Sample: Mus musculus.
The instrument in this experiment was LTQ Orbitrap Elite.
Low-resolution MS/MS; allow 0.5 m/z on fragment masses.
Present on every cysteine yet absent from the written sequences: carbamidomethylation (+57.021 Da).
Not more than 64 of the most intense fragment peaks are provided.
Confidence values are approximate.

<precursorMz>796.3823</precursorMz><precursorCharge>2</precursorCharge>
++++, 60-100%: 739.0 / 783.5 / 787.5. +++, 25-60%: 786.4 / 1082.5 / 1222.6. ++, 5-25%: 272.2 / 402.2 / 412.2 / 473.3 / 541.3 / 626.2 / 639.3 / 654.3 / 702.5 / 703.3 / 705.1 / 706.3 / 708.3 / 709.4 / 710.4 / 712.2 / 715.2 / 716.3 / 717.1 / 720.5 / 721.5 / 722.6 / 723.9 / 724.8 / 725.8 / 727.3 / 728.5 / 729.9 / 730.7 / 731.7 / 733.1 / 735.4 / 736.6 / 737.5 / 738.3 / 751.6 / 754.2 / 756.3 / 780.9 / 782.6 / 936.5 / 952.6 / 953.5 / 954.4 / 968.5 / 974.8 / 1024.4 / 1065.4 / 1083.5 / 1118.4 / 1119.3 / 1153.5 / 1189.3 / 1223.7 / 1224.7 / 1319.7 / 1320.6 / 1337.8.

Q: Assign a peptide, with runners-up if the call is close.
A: RIQQQLGEEAS[+79.9663]PR (99%)

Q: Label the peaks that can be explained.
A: y2 at 272.2; y4-H3PO4 at 412.2; y5-H3PO4 at 541.3; a5 at 626.2; y5 at 639.3; b5 at 654.3; y7-H3PO4 at 727.3; precursor-H2O²⁺ at 787.5; b8-NH3 at 936.5; b8 at 953.5; b8 13C at 954.4; y9-H3PO4 at 968.5; b9-NH3 at 1065.4; b9 at 1082.5; b9 13C at 1083.5; b10 at 1153.5; b11-H3PO4 at 1222.6; b11-H3PO4 13C at 1223.7; b12-H3PO4 at 1319.7; b11 at 1320.6; y12-H3PO4 at 1337.8

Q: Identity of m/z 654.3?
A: The ion b5 gives the peak at m/z 654.3; it corresponds to the first 5 residues (RIQQQ), charge 1+.

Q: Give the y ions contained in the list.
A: y2 and y5.

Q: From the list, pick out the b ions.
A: b5, b8, b9, b10 and b11.

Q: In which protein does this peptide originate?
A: Rho guanine nucleotide exchange factor 40 (Arhgef40, Q3UPH7), residues 949 to 961.